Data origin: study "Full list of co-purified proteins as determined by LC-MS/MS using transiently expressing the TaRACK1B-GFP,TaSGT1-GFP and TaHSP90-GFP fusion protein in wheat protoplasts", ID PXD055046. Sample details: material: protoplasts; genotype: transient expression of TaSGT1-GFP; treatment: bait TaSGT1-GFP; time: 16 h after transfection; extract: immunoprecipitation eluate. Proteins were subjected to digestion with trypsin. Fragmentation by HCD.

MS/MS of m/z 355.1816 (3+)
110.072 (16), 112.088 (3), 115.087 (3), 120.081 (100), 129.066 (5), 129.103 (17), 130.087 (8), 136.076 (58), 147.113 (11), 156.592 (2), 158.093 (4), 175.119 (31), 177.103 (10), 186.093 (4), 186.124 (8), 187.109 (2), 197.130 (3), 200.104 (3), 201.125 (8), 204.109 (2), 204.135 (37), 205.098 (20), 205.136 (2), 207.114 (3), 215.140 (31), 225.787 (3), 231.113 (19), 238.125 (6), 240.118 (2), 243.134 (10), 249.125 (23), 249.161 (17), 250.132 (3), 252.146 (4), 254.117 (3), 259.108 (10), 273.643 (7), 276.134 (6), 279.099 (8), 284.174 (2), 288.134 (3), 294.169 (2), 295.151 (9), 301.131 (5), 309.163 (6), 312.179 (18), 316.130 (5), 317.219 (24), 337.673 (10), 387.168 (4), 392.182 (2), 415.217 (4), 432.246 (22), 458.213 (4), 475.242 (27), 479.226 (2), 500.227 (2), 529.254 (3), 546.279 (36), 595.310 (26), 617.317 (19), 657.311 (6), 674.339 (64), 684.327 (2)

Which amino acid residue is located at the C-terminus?
The residue is arginine (R).

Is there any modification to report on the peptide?
No, none to report.

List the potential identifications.
LEFGAAYHR 0.99

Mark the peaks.
110.07 = H immonium; 112.09 = R-NH3 immonium; 120.08 = F immonium; 129.07 = GA internal; 136.08 = Y immonium; 156.59 = y2 2+; 158.09 = y1-NH3; 175.12 = y1; 177.10 = FG-CO internal; 200.10 = GAA internal; 205.10 = FG internal; 215.14 = a2; 238.13 = y3 2+; 243.13 = b2; 273.64 = y4 2+; 276.13 = FGA internal; 294.17 = y2-H2O; 295.15 = y2-NH3; 301.13 = YH internal; 309.16 = y5 2+; 312.18 = y2; 337.67 = y6 2+; 458.21 = y3-NH3; 475.24 = y3; 529.25 = y4-NH3; 546.28 = y4; 617.32 = y5; 657.31 = y6-NH3; 674.34 = y6

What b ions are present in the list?
b2.

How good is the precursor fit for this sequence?
A theoretical m/z of 355.1822 puts the error at -1.6 ppm.